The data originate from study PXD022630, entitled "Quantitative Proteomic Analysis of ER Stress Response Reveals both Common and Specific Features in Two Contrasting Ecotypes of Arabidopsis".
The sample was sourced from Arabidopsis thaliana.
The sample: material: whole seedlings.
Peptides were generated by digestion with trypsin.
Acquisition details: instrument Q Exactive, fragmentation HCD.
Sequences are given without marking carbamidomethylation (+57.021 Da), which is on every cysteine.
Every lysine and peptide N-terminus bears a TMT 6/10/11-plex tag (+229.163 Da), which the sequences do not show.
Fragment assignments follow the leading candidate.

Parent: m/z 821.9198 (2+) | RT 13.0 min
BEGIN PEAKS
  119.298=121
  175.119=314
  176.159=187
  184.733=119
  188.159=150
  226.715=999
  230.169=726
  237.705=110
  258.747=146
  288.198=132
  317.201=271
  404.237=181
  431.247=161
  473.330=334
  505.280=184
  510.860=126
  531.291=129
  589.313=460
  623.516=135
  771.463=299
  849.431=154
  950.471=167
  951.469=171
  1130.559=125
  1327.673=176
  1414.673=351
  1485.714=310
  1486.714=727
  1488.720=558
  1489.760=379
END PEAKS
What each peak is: y1 +R at 175.119; y2 +L at 288.198; b1 +S at 317.201; b3 +GG at 431.247; b5 +AS at 589.313; b7 +PY at 849.431; b8 +T at 950.471; whole tag at 230.169; b8 isotope at 951.469
Rank 1: SGGASPYTYQNLR
Assignment confidence: 99%
Modifications: only the fixed ones | Chemical formula: C69[13C]4H112N19[15N]O23 | Intensity explained: 30% | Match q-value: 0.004 | Residues the ladder does not order: A4-S5, P6-Y7, Y9-N11